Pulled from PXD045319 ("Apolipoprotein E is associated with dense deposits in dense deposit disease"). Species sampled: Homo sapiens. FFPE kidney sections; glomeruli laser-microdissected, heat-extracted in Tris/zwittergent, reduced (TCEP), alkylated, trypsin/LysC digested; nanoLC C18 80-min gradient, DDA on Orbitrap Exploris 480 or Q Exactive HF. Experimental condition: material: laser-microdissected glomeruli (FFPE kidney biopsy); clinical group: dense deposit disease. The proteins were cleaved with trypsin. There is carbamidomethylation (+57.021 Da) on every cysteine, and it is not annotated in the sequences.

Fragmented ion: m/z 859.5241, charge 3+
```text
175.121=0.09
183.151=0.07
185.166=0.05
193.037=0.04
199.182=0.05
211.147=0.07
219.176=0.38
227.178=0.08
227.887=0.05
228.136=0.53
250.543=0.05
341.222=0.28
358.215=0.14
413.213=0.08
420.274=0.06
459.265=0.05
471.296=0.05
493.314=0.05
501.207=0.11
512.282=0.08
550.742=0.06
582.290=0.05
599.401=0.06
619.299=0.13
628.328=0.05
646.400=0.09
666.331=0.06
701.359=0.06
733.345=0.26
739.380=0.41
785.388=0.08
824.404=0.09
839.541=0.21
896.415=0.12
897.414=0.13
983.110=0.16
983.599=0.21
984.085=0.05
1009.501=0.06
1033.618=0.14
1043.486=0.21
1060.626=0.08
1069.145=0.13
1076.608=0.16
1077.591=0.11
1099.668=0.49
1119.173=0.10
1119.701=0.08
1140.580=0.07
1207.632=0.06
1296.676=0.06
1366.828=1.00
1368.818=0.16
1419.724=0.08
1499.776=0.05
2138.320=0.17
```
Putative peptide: LNLVATPLFLKPGIPYPIK(+27.99)VQVK
Match confidence: 0.30
Alternative assignments: LNLVATPLFLKPGIPYPIKVQVK(+27.99) (prob. 0.10); something unlisted (prob. 0.60)
The doubt is over which residue is modified.
Precursor neutral mass: 2575.550 Da
Interpreted peaks, taking the likeliest candidate:
mz,ion
1366.828,y(12)
228.136,b(2)
1099.668,y(9)
341.222,b(3)
839.541,y(7)
983.110,y(17) 2+
1033.618,y(18) 2+
358.215,internal PLF
1069.145,y(19) 2+
1060.626,y(19)-NH3 2+
420.274,y(7) 2+
459.265,internal TPLF
493.314,b(5)-H2O